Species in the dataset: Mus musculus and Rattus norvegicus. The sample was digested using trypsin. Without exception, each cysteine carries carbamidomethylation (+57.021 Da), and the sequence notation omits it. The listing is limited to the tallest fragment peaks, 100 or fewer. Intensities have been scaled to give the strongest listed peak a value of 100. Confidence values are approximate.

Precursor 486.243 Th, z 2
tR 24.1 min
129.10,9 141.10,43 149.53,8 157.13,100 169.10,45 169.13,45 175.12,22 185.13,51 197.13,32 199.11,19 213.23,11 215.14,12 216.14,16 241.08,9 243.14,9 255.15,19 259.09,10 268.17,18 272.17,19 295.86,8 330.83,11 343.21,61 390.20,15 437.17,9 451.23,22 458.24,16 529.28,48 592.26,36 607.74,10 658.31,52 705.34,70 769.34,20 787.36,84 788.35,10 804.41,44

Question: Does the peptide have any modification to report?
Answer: No, none to report.

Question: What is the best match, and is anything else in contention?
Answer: ALEEADAPR (almost certain)

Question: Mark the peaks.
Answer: AP-CO internal = 141.10, a2 = 157.13, AP internal = 169.10, y1 = 175.12, b2 = 185.13, LE-CO internal = 215.14, EE-H2O internal = 241.08, LE internal = 243.14, y2-NH3 = 255.15, EE internal = 259.09, y2 = 272.17, y3 = 343.21, y4 = 458.24, y5 = 529.28, y6 = 658.31, y7-H2O = 769.34, y7 = 787.36

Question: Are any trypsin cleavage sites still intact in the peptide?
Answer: No missed sites.

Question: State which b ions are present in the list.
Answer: b2.